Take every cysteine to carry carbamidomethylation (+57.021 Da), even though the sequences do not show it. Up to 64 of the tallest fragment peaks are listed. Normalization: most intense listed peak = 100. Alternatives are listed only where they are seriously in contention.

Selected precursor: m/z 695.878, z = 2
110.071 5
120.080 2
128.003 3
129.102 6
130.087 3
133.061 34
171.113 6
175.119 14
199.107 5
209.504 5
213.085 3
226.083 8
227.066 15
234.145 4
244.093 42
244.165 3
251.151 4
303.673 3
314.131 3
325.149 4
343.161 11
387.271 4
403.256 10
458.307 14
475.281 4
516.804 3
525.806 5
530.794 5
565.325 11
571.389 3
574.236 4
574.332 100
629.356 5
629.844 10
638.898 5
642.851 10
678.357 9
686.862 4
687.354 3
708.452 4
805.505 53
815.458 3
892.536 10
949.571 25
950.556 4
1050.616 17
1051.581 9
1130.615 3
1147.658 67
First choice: DQPTGSPHIALVR (prob. 99%)
Mods: none; Matched intensity: 70%; Bond coverage: 10 of 12; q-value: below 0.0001; Source protein: 3,4-dihydroxy-2-butanone 4-phosphate synthase (ribB, A0A1R1J461); Measured neutral mass: 1389.741 Da; Order not fixed by the main ion series: D1-Q2, L11-V12
Matched peaks:
110.071 5 Imm-H
120.080 2 unknown
128.003 3 unknown
129.102 6 unknown
130.087 3 unknown
133.061 34 unknown
171.113 6 internal PT-CO
175.119 14 y1
199.107 5 internal PT
209.504 5 unknown
213.085 3 unknown
226.083 8 b2-H2O
227.066 15 b2-NH3
234.145 4 unknown
244.093 42 b2
244.165 3 unknown
251.151 4 internal HI
303.673 3 unknown
314.131 3 unknown
325.149 4 unknown
343.161 11 internal PTGS
387.271 4 y3
403.256 10 y7++
458.307 14 y4
475.281 4 y9++
516.804 3 y10-H2O++
525.806 5 y10++
530.794 5 unknown
565.325 11 y11-H2O++
571.389 3 y5
574.236 4 unknown
574.332 100 y11++
629.356 5 y12-H2O++
629.844 10 y12-NH3++
638.898 5 unknown
642.851 10 unknown
678.357 9 unknown
686.862 4 unknown
687.354 3 unknown
708.452 4 y6
805.505 53 y7
815.458 3 unknown
892.536 10 y8
949.571 25 unknown
950.556 4 unknown
1050.616 17 unknown
1051.581 9 unknown
1130.615 3 unknown
1147.658 67 y11

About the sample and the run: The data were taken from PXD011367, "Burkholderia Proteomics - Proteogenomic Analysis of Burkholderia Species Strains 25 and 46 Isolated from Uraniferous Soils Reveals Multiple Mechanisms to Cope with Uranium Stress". Organism(s): Burkholderia sp. H5.7(2011). Conditions of this sample: strain: SRS-46; genome: SAMN08567954; material: cells; treatment: uranyl nitrate; dose: 1000 µM uranium; time: 1 day; medium: 4 M medium with 0.04% yeast extract. Protease used: trypsin. The peptides were measured on Q Exactive.